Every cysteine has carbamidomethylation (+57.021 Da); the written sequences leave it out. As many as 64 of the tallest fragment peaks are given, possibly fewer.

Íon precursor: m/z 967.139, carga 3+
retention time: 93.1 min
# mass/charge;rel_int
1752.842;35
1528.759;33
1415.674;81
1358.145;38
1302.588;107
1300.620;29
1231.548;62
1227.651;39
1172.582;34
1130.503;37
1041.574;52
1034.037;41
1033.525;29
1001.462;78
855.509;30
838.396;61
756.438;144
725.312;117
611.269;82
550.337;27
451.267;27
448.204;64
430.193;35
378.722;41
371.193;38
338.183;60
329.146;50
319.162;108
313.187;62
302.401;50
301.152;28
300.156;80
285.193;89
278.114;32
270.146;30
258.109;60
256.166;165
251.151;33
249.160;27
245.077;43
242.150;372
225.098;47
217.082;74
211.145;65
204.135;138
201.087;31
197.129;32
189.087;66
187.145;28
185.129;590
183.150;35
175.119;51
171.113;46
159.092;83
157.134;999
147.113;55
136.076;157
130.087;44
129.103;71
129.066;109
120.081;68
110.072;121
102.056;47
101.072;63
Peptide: ALGAEDNYTLVSHLIATEYLNYEDGK
Confidence in the match: 99%
Next best: none
Modified residues: none | Theoretical neutral mass: 2898.3923 Da | Backbone bonds with an ion: 18 of 25 | Protein match: Methionine--tRNA ligase, cytoplasmic (MARS1, P56192) | Protein's organism: Homo sapiens | Precursor neutral mass: 2898.395 Da | Termini: one end was not made by the enzyme | Order taken from the database: A1-L2, E5-Y8, T9-V11, S12-H13
Interpreted peaks: 147.113 y1+; 204.135 y2+; 319.162 y3+; 448.204 y4+; 611.269 y5+; 725.312 y6+; 838.396 y7+; 1001.462 y8+; 1130.503 y9+; 1231.548 y10+; 1302.588 y11+; 1415.674 y12+; 1528.759 y13+; 1752.842 y15+; 1033.525 y18++; 1358.145 y24++; 185.129 b2+; 242.150 b3+; 313.187 b4+; 129.103 y1-H2O+; 130.087 y1-NH3+; 301.152 y3-H2O+; 430.193 y4-H2O+; 157.134 a2+; 285.193 a4+; 101.072 GA-CO internal; 129.066 GA internal; 171.113 LG internal; 201.087 AE internal; 217.082 ED-CO internal; 225.098 SH internal; 245.077 ED internal; 251.151 HL internal; 258.109 GAE internal; 278.114 NY internal; 338.183 SHL internal; 371.193 LGAE internal; 451.267 SHLI internal; 102.056 imm. E; 110.072 imm. H; 136.076 imm. Y

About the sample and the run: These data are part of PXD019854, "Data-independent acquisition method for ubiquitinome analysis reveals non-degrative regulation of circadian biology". Sample origin: Homo sapiens. Recorded for this sample: strain: U2OS; material: cells; treatment: MG132 (proteasome inhibitor); dose: 10 µM; time: 4 h; medium: DMEM with 10% fetal bovine serum; extract: diGly (K-ε-GG) antibody enrichment; fraction: pool P2. The sample was digested using trypsin. Recorded with HCD fragmentation (instrument: Q Exactive).